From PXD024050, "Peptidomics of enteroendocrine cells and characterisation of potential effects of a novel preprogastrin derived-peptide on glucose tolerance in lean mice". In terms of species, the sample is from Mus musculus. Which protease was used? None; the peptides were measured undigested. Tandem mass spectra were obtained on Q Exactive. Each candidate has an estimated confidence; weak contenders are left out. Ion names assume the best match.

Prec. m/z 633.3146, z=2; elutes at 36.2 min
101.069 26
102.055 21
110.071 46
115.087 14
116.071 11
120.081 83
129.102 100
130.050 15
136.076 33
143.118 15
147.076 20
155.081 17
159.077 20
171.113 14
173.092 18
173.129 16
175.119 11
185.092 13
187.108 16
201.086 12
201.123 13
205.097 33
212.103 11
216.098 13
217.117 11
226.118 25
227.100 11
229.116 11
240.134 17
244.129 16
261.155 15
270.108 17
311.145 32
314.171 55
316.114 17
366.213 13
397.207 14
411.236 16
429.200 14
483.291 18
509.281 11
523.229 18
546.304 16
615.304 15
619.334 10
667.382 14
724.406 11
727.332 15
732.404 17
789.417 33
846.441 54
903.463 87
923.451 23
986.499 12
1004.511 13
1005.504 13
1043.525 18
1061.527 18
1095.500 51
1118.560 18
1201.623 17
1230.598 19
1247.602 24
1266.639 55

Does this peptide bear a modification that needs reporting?
None to report.

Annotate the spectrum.
- 546.30: y6
- 732.40: y8 +SV
- 789.42: y9 +G
- 846.44: y10 +G
- 903.46: y11 +G
- 1004.51: y12 +T
- 1061.53: y13 +G
- 1118.56: y14 +G
- 205.10: b2 +FG
- 986.50: y12-H2O
- 1043.53: y13-H2O
- 216.10: internal GGT
- 226.12: internal GSV-H2O
- 244.13: internal GSV
- 120.08: immonium F

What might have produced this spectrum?
1. FGGTGGGSVRIGSGG (99%)